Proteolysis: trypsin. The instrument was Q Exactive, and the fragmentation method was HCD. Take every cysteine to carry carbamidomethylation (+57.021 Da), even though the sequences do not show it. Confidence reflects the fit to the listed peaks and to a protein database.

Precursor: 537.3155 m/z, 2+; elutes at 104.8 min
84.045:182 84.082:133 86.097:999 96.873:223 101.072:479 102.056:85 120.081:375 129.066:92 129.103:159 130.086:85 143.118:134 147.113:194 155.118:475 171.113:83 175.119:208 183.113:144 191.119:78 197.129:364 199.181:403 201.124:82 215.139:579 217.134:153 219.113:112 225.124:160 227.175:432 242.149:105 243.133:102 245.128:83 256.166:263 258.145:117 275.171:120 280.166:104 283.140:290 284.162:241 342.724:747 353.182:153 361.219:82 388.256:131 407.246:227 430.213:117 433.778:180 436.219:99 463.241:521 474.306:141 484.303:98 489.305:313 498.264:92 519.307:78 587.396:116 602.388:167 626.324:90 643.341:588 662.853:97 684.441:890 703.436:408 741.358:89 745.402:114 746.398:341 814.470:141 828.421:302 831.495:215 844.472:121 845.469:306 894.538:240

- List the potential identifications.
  {"EIQTLTLQK": "99%"}

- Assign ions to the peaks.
  147.113 y(1), 275.171 y(2), 388.256 y(3), 489.305 y(4), 602.388 y(5), 703.436 y(6), 831.495 y(7), 243.133 b(2), 129.103 y(1)-H2O, 130.086 y(1)-NH3, 258.145 y(2)-NH3, 814.470 y(7)-NH3, 407.246 y(7)-H2O++, 225.124 b(2)-H2O, 353.182 b(3)-H2O, 102.056 a(1), 215.139 a(2), 84.045 immonium E-H2O, 84.082 immonium K-NH3, 86.097 immonium L/I, 101.072 immonium Q

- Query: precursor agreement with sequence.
  We calculate m/z 537.3137, so the error is +3.4 ppm.

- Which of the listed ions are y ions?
  y1, y2, y3, y4, y5, y6 and y7.